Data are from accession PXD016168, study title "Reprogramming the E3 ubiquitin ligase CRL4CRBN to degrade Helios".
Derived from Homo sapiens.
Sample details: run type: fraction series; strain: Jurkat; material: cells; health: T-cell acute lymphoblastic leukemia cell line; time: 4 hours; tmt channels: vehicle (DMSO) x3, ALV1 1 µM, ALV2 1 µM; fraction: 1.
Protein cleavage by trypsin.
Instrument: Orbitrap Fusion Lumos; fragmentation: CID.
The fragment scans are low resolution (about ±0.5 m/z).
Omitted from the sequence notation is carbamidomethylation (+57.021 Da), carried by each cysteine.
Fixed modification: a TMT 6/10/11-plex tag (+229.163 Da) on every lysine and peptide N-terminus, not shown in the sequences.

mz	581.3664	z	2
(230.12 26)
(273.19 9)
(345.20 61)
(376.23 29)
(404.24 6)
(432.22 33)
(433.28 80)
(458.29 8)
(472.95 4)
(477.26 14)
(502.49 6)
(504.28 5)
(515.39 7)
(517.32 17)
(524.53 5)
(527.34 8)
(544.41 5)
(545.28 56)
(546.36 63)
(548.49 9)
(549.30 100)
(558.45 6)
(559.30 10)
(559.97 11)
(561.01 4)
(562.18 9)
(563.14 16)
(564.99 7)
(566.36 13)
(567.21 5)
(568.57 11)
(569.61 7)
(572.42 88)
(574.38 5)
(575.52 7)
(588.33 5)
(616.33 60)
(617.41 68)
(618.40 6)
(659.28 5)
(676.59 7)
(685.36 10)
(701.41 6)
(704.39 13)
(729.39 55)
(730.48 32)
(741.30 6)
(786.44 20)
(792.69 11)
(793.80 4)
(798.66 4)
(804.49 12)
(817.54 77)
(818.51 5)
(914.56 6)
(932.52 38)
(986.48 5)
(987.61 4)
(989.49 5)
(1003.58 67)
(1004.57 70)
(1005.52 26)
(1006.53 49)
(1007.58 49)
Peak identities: 376.23 [y1 +K] | 433.28 [y2 +G] | 546.36 [y3 +L] | 617.41 [y4 +A] | 730.48 [y5 +L] | 817.54 [y6 +S] | 345.20 [b1 +D] | 432.22 [b2 +S] | 545.28 [b3 +L] | 616.33 [b4 +A] | 729.39 [b5 +L] | 786.44 [b6 +G] | 527.34 [b3-H2O] | 404.24 [a2] | 517.32 [a3] | 588.33 [a4] | 701.41 [a5] | 572.42 [precursor-H2O++] | 618.40 [y4 13C] | 818.51 [y6 13C]
Peptide call: DSLALGK
Confidence in the match: high, 99%
Intensity explained: 52%
Bond coverage: 6 of 6
Precursor neutral mass: 1160.718 Da
Residues the ladder does not order: none